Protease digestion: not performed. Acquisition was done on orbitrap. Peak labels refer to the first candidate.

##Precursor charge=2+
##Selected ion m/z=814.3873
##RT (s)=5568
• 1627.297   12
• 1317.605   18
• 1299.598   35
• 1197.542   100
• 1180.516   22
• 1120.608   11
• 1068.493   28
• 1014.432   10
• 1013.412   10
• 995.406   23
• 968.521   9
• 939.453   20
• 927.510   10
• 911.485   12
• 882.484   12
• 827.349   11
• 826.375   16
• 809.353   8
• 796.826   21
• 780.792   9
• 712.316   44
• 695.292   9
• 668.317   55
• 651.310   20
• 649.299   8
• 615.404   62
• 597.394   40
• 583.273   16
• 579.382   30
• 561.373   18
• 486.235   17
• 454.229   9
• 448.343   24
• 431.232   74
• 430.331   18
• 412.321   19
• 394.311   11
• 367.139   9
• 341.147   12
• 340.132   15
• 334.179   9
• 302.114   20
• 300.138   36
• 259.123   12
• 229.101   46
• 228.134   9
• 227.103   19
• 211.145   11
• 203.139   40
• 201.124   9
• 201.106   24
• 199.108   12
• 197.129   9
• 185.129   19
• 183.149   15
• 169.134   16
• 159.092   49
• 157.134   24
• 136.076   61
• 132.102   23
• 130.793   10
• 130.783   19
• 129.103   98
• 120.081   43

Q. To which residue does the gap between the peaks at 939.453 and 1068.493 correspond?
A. The difference is 129.040, which corresponds to glutamate (E), residue mass 129.043.

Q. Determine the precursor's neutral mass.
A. The value is 1626.760 Da, the product of (m/z − 1.00728) and 2.

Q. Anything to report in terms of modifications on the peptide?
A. None.

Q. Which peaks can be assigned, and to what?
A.
b10	1197.542
y4	431.232
W immonium	159.092
internal PENLEE	712.316
y2	203.139
internal PMA	300.138
b9	1068.493
a2	157.134
y1	132.102
b10-NH3	1180.516
b8	939.453
b2	185.129
b4	486.235
internal PENLE	583.273
b7	826.375
internal PEN	341.147
internal PENL	454.229
y3	334.179
b7-NH3	809.353

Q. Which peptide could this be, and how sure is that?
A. ALWDPENLEEPMAL
Conf.: secure

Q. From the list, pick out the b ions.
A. b2, b4, b7, b8, b9 and b10.